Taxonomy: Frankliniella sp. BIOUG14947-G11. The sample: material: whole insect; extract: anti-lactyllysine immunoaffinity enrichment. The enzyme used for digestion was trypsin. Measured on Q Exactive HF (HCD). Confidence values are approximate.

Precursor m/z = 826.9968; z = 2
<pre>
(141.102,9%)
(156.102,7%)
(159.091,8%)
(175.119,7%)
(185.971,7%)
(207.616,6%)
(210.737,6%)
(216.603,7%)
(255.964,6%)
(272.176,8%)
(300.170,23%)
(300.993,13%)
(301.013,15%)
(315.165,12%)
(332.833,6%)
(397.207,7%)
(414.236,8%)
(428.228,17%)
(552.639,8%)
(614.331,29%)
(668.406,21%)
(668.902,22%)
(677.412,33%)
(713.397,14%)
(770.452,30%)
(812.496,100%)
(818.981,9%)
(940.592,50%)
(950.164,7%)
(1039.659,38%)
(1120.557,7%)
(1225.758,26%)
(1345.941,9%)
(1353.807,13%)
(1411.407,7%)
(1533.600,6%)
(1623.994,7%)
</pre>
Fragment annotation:
y1	175.119
y7	812.496
y8	940.592
y9	1039.659
y10	1225.758
y11	1353.807
y11++	677.412
y12++	770.452
b2	300.170
b3	428.228
b4	614.331
b5	713.397
y11-H2O++	668.406
y11-NH3++	668.902
a2	272.176
int QK[Carboxymethyl]	315.165
int QK[Carboxymethyl]V	414.236
Imm-W	159.091
Best candidate: LWQK[Carboxymethyl]VKPLLNVTR
Conf.: likely
Measured neutral mass: 1651.979 Da